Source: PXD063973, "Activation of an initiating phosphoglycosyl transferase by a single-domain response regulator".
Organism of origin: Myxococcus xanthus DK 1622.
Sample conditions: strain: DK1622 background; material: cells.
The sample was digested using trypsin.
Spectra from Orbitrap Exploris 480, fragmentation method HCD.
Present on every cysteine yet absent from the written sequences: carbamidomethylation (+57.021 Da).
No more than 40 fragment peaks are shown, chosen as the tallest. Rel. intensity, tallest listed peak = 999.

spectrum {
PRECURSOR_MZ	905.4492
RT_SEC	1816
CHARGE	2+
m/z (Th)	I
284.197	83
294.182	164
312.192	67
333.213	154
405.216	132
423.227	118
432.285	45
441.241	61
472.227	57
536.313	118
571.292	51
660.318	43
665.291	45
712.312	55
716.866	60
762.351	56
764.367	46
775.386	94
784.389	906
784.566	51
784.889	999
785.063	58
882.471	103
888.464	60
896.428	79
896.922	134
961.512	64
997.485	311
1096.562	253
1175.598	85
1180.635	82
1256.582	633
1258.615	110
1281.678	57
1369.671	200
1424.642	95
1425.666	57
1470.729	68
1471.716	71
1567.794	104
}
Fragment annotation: a3 (312.192), y3 (333.213), b4-H2O (423.227), y4 (432.285), b4 (441.241), PTIC internal (472.227), b5-H2O (536.313), PTICV internal (571.292), y14-H2O²⁺ (775.386), y14²⁺ (784.389), y14²⁺ 13C (784.889), y8 (882.471), p-H2O²⁺ (896.428), p-NH3²⁺ (896.922), y9 (997.485), y10 (1096.562), y11 (1256.582), y12 (1369.671), y13 (1470.729), y14 (1567.794)
Candidates, best first: {"ELPTICVDSSEFVVSK": "almost certain, 99%"}
Modified residues: only the fixed ones | Theoretical neutral mass: 1808.8866 Da | Precursor mass error: -1.5 ppm | Backbone bonds with an ion: 9 of 15 | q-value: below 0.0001 | Source protein: LOR/SDH bifunctional enzyme conserved domain-containing protein (MXAN_0421, Q1DF81) | Protein positions: 311-326 | Measured neutral mass: 1808.884 Da | Order taken from the database: E1-L2, S9-F12, V14-K16